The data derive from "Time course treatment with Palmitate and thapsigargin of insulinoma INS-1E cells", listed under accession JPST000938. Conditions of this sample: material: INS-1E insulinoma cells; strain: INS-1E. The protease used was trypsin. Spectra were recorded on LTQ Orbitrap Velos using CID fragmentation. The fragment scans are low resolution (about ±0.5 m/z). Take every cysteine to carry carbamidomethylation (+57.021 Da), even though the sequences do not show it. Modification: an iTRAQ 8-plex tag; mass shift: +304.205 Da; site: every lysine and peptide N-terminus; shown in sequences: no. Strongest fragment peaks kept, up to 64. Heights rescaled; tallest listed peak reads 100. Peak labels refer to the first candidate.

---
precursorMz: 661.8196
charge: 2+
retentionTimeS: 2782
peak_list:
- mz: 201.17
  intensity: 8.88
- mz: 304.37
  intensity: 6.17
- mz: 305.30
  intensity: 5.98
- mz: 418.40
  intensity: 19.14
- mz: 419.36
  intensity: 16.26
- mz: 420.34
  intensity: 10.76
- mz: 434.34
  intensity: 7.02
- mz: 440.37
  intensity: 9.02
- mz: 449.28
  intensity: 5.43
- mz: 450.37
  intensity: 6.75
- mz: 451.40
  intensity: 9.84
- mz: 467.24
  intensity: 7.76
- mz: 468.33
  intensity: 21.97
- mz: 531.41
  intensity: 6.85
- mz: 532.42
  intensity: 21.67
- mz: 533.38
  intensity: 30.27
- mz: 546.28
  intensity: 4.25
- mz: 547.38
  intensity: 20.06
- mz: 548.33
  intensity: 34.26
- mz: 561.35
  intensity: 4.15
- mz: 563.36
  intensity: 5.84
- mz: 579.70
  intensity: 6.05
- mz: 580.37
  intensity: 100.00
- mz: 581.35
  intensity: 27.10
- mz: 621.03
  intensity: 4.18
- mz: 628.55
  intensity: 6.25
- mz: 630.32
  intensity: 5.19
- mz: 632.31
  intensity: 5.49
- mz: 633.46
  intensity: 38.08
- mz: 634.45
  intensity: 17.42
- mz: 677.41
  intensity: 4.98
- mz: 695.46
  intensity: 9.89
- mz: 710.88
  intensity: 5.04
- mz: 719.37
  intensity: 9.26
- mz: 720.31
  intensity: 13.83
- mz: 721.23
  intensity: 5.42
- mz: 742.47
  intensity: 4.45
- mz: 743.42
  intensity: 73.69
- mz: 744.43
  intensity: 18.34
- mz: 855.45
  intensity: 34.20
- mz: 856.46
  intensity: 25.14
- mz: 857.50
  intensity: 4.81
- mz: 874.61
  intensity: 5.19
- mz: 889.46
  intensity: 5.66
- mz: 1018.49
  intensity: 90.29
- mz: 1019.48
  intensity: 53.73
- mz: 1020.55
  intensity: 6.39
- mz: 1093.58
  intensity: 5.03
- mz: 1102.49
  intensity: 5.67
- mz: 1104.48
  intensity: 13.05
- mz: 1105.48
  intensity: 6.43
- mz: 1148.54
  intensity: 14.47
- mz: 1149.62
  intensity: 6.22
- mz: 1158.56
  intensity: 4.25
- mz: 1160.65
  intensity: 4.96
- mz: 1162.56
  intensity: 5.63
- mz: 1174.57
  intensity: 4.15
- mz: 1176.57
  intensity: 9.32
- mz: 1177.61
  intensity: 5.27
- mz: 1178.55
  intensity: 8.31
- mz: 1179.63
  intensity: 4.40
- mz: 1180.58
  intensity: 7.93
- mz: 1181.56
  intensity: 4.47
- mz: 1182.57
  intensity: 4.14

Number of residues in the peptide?
Length: 7 residues.

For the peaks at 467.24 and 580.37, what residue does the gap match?
The gap equals 113.13 and corresponds to leucine or isoleucine (L/I), which has a residue mass of 113.08.

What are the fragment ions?
y3 at 467.24 | y4 at 580.37 | y5 at 695.46 | y6 at 855.45 | b1 at 468.33 | b3 at 743.42 | b6 at 1148.54 | y3-H2O at 449.28 | y4-NH3 at 563.36 | y5-H2O at 677.41 | a1 at 440.37 | y4 13C at 581.35 | b3 13C at 744.43 | b6 13C at 1149.62

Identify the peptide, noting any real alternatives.
- YCDLYER [0.98]

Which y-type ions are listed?
y3, y4, y5 and y6.